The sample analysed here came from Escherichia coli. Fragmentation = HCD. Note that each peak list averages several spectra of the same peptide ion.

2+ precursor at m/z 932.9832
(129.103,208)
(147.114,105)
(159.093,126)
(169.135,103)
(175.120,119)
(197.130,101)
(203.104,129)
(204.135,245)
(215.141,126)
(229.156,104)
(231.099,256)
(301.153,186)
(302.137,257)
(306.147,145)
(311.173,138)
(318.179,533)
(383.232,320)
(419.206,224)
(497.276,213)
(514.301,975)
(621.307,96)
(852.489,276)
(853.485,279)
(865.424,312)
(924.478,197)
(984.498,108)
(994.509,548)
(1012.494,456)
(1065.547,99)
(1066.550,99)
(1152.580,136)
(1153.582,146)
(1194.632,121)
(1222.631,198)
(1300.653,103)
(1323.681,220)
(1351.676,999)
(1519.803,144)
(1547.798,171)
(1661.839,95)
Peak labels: 147.114 -> y1, 204.135 -> y2, 318.179 -> y3, 514.301 -> y5, 853.485 -> y8, 419.206 -> b3, 865.424 -> b7, 1012.494 -> b8, 1222.631 -> b10, 1351.676 -> b11, 1547.798 -> b13, 1661.839 -> b14, 129.103 -> y1-H2O, 301.153 -> y3-NH3, 497.276 -> y5-NH3, 984.498 -> a8, 1194.632 -> a10, 1323.681 -> a11, 1519.803 -> a13, 924.478 -> precursor-NH3^2, 169.135 -> internal PV-CO, 197.130 -> internal PV, 311.173 -> internal PVN
ID: RFDFLGEFPLEPVNGK
Est. probability: 0.99
Modified residues: none
Chemical formula: C88H129N21O24
Matched intensity: 67%
Protein: UDP-N-acetylmuramate--L-alanine ligase (murC, P17952)
Protein positions: 327-342